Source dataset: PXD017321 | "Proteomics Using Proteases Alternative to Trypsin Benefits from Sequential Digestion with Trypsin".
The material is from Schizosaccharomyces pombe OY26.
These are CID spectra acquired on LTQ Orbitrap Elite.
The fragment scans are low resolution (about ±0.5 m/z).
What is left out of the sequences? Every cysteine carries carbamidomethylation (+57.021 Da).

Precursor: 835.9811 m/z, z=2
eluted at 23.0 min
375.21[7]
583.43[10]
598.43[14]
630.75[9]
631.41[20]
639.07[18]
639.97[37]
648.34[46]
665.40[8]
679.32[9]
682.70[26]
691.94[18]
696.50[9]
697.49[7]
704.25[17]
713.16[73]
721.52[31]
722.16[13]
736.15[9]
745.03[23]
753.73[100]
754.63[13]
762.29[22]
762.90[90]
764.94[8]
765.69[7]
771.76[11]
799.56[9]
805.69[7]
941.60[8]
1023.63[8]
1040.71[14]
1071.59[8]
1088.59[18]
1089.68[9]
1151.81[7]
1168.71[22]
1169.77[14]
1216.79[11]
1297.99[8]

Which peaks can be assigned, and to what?
375.21 y3
631.41 y5
1088.59 y9
1216.79 y10
721.52 y12 2+
764.94 y13 2+
583.43 b6
697.49 b7
1040.71 b10
1168.71 b11
713.16 b13 2+
762.90 b14 2+
1071.59 y9-NH3
1023.63 b10-NH3
1151.81 b11-NH3
639.97 b12-H2O 2+
1089.68 y9 isotope
1169.77 b11 isotope

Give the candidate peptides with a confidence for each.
{"AASPKKNNTKKQKVE": 0.99}

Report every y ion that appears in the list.
y3, y5, y9, y10, y12 and y13.

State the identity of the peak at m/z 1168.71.
m/z 1168.71, ion b11, the first 11 residues (AASPKKNNTKK), charge 1+.

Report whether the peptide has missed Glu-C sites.
No site was missed.